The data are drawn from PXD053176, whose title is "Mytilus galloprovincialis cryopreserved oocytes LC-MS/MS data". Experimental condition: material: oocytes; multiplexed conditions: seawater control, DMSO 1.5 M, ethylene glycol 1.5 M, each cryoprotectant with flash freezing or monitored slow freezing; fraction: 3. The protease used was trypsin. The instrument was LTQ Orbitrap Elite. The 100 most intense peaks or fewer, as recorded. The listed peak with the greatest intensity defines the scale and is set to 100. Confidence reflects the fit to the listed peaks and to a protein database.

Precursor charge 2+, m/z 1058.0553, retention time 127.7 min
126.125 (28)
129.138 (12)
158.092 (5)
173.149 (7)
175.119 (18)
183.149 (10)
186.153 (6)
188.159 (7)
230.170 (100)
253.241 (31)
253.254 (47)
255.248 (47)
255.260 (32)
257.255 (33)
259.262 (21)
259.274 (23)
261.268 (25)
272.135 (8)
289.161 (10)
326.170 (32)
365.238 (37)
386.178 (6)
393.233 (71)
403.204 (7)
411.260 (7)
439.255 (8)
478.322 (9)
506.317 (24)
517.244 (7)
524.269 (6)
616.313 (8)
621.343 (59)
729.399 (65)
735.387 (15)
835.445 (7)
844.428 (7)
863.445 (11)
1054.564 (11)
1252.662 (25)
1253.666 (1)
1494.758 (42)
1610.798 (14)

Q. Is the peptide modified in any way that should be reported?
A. Modified: yes (a TMT 6/10/11-plex tag on the N-terminus and deamidation on N3).

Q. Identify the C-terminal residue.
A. R = arginine.

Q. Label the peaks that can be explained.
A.
  175.119 y1
  289.161 y2
  403.204 y3
  517.244 y4
  616.313 y5
  729.399 y6
  844.428 y7
  1054.564 y9
  1252.662 y11
  1494.758 y13
  393.233 b1
  506.317 b2
  621.343 b3
  735.387 b4
  863.445 b5
  158.092 y1-NH3
  272.135 y2-NH3
  386.178 y3-NH3
  365.238 a1
  478.322 a2
  835.445 a5
  326.170 internal PID
  439.255 internal PIDI
  524.269 internal PTPID
  230.170 whole tag
  126.125 reporter
  129.138 reporter
  1253.666 y11 isotope

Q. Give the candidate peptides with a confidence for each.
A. (+229.16)-YIN(+0.98)NQPTPIDIVNNNR
Conf.: almost certain
Next best: none found

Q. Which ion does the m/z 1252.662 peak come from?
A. m/z 1252.662 = y11; the last 11 residues (PTPIDIVNNNR), charge 1+.